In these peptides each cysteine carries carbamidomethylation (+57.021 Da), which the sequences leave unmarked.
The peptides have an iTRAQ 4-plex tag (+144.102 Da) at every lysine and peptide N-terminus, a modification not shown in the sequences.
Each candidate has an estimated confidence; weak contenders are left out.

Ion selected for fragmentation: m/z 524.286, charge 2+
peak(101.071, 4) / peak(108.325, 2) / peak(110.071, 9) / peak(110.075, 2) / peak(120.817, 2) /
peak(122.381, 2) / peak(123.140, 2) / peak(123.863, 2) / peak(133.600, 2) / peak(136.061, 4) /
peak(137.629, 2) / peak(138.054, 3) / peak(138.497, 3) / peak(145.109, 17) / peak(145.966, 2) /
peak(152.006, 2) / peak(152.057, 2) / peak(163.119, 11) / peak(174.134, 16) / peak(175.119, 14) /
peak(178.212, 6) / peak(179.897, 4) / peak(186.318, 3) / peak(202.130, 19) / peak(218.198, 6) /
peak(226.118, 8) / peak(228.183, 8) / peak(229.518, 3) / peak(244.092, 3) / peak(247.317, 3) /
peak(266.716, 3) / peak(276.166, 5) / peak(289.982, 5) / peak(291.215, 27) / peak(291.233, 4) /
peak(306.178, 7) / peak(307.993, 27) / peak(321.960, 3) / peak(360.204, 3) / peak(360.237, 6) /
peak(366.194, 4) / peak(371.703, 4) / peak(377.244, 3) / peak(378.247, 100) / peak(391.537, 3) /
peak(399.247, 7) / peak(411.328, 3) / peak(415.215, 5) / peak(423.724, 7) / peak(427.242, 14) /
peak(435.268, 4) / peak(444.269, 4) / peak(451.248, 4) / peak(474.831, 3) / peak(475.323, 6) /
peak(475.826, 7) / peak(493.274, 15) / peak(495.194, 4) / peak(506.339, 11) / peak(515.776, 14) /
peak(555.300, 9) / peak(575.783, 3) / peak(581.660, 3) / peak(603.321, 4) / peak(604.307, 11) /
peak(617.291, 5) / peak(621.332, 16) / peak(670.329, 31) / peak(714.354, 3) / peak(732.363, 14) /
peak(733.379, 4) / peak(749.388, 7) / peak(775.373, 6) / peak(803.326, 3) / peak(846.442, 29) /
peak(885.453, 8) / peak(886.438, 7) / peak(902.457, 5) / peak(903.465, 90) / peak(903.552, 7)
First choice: GPQQDSK 0.99
Cleavages seen: 6 of 6
Protein's organism: Mus musculus
Measured neutral mass: 1046.557 Da
Stretches of unproven order: none
Fragment matches: 378.247 [y2] | 670.329 [b5] | 846.442 [y6] | 291.215 [y1] | 202.130 [b1] | 145.109 [whole tag] | 621.332 [y4] | 174.134 [a1] | 493.274 [y3] | 732.363 [y5-NH3] | 515.776 [p-NH3²⁺] | 427.242 [b3] | 604.307 [y4-NH3] | 555.300 [b4] | 226.118 [PQ internal] | 399.247 [a3] | 749.388 [y5] | 423.724 [y6²⁺] | 360.237 [y2-H2O] | 415.215 [y6-NH3²⁺] | 366.194 [y5-H2O²⁺] | 603.321 [y4-H2O] | 101.071 [immonium Q] | 244.092 [QD internal]

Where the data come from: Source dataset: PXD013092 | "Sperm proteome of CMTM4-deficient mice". Sampled organism(s): Mus musculus. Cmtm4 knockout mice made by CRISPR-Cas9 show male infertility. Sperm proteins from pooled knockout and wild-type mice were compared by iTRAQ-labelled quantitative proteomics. Sample conditions: material: sperm; itraq mix: Cmtm4 knockout and wild type. enzyme=trypsin. The instrument used was Q Exactive.